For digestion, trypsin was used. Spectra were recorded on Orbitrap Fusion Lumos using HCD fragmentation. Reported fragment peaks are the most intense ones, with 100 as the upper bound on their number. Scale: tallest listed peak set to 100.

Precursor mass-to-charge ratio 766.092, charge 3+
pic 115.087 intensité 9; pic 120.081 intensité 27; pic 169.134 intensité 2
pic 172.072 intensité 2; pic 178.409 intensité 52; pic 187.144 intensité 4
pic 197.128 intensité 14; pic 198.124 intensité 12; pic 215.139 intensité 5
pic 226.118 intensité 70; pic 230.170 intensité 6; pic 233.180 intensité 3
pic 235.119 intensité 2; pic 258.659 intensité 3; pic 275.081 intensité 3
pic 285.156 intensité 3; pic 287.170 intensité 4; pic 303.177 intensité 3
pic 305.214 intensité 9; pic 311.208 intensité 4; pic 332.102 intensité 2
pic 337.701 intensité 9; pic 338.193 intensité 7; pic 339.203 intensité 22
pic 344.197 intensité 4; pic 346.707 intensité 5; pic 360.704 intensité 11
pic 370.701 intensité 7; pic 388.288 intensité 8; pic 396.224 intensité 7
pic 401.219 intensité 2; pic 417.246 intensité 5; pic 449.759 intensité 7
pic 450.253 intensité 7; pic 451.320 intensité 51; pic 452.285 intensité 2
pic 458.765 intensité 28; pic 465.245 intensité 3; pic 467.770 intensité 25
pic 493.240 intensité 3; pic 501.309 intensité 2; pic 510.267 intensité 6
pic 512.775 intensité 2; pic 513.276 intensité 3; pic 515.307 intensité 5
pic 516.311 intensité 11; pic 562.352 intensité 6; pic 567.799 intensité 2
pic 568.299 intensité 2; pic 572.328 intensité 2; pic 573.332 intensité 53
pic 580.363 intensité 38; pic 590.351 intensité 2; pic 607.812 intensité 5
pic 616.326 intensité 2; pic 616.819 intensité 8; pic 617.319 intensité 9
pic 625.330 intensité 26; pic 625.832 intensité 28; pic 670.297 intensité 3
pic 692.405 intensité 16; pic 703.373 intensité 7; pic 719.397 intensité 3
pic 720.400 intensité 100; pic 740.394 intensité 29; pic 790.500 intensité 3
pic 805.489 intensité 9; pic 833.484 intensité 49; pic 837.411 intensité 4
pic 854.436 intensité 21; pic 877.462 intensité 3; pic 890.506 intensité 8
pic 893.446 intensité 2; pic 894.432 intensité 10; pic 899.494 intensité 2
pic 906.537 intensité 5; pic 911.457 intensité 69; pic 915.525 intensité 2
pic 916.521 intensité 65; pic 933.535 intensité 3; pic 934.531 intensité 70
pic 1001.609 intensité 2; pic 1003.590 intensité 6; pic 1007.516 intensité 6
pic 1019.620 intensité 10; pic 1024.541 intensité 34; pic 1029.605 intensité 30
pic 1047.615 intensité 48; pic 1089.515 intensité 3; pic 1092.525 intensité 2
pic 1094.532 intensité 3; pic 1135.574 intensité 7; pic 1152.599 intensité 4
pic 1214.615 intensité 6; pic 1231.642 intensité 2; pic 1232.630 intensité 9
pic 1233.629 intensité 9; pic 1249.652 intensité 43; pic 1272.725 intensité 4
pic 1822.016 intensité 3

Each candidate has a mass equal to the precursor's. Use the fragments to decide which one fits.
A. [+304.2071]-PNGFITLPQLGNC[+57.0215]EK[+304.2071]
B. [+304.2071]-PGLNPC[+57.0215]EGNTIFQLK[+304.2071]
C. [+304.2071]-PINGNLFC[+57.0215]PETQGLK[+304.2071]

Candidate A, [+304.2071]-PNGFITLPQLGNC[+57.0215]EK[+304.2071]. Ion matches (b and y): 18 for A, 1 for B and 1 for C.

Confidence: confident, 99%
Peak assignments: 720.400 [b4+]; 226.118 [int. PQ]; 934.531 [b6+]; 911.457 [y5+]; 916.521 [b6-H2O+]; 573.332 [b3+]; 451.320 [y1+]; 833.484 [b5+]; 1047.615 [b7+]; 1249.652 [y8+]; 580.363 [y2+]; 1024.541 [y6+]; 1029.605 [b7-H2O+]; 740.394 [y3+]; 625.832 [y8++ iso1]; 120.081 [Imm-F]; 625.330 [y8++]; 339.203 [int. LPQ]; 854.436 [y4+]; 692.405 [a4+]; 197.128 [int. IT-H2O]; 198.124 [int. PQ-CO]; 516.311 [b2+]; 1019.620 [a7+]; 894.432 [y5-NH3+]; 305.214 [tag ion]; 805.489 [a5+]; 1232.630 [y8-NH3+]; 1233.629 [y8-NH3+ iso1]; 617.319 [y8-NH3++ iso1]; 616.819 [y8-NH3++]; 370.701 [y3++]; 396.224 [int. PQLG]; 703.373 [b4-NH3+]; 1135.574 [y7-NH3+]; 562.352 [y2-H2O+]; 510.267 [int. PQLGN]; 1007.516 [y6-NH3+]; 906.537 [a6+]; 215.139 [int. IT]; 1272.725 [b9+]; 837.411 [y4-NH3+]; 1152.599 [y7+]; 187.144 [int. IT-CO]; 275.081 [int. NC[+57.0215]]; 285.156 [int. LGN]; 513.276 [y6++ iso1]; 670.297 [int. PQLGNC[+57.0215]]; 568.299 [y7-H2O++ iso1]; 512.775 [y6++]; 452.285 [int. LPQL]; 332.102 [int. GNC[+57.0215]]; 567.799 [y7-H2O++]; 172.072 [int. NG]; 616.326 [y8-H2O++]; 1231.642 [y8-H2O+]; 893.446 [y5-H2O+]